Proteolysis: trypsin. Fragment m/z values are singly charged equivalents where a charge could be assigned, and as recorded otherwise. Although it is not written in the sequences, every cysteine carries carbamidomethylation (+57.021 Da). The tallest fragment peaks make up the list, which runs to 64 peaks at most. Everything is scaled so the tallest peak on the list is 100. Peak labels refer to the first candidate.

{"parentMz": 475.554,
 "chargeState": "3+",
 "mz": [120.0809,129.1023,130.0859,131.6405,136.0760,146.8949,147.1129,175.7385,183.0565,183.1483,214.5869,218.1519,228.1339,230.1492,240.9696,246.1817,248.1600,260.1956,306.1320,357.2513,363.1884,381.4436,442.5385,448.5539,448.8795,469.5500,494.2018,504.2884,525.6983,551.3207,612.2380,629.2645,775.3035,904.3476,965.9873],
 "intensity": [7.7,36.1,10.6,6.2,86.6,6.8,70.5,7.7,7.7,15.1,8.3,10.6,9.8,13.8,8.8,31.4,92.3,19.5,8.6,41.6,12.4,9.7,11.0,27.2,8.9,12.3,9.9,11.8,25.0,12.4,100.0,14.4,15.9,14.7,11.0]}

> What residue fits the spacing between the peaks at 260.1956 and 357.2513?
Observed difference: 97.0557. Matching residue: proline (P). Residue mass: 97.0528.

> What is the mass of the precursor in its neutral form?
By the relation M = (m/z − 1.00728) × 3, M is 1423.640 Da.

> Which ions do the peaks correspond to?
147.1129 → y1 +K
260.1956 → y2 +L
357.2513 → y3 +P
504.2884 → y4 +M[+15.9949]
629.2645 → b5
129.1023 → y1-H2O
130.0859 → y1-NH3
612.2380 → b5-NH3
306.1320 → b5-H2O²⁺
775.3035 → b6-NH3
904.3476 → b7-NH3
525.6983 → b8-H2O²⁺
469.5500 → parent-H2O³⁺
136.0760 → imm. Y

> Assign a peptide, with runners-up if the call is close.
QNRDDYEM[+15.9949]PLK, probability 0.99

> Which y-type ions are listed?
y1, y2, y3 and y4.

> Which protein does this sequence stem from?
Cytoplasmic tRNA 2-thiolation protein 1 (LOC118266657, A0A9R0D0N3, Spodoptera frugiperda), residues 105 to 115 (shared; other genes: 2).

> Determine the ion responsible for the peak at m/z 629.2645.
m/z: 629.2645 | Ion: b5 | Description: the first 5 residues (QNRDD), charge 1+